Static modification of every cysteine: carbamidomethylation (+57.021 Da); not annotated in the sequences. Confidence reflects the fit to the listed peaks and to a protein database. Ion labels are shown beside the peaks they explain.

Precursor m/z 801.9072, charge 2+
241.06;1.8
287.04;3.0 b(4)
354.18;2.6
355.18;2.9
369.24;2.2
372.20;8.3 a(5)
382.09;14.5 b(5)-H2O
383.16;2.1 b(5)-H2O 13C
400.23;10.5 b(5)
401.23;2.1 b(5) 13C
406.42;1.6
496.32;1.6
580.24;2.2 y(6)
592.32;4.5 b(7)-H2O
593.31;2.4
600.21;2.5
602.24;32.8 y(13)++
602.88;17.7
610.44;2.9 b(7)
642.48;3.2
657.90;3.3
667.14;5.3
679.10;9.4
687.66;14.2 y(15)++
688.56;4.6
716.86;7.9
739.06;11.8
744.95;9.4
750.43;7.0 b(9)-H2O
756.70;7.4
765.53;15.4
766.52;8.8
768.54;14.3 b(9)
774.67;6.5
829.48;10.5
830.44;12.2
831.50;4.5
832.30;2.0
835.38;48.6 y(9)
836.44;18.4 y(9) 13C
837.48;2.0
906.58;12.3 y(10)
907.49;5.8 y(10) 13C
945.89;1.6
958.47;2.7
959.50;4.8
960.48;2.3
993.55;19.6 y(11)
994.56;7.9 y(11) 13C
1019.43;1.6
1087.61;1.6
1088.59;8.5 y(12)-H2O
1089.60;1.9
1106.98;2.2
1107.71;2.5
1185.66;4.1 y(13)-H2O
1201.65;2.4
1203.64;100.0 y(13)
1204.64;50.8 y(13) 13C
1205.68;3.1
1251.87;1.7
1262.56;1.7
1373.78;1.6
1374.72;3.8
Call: ATGGIPLSAPASSSSGSR (99%)
Modifications: none
Chemical formula: C65H111N21O26
Theoretical neutral mass: 1601.8009 Da
Intensity explained: 67%
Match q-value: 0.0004
Precursor neutral mass: 1601.800 Da

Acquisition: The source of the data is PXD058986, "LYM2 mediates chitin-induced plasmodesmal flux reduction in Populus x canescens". The sample was obtained from Populus tremula x Populus alba. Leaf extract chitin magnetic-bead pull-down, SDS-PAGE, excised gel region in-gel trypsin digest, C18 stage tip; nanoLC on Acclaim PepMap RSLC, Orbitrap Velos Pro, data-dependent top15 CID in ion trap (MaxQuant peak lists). Digestion: trypsin. Measured on LTQ Orbitrap Velos. Fragment masses are of low resolution, good to about 0.5 m/z.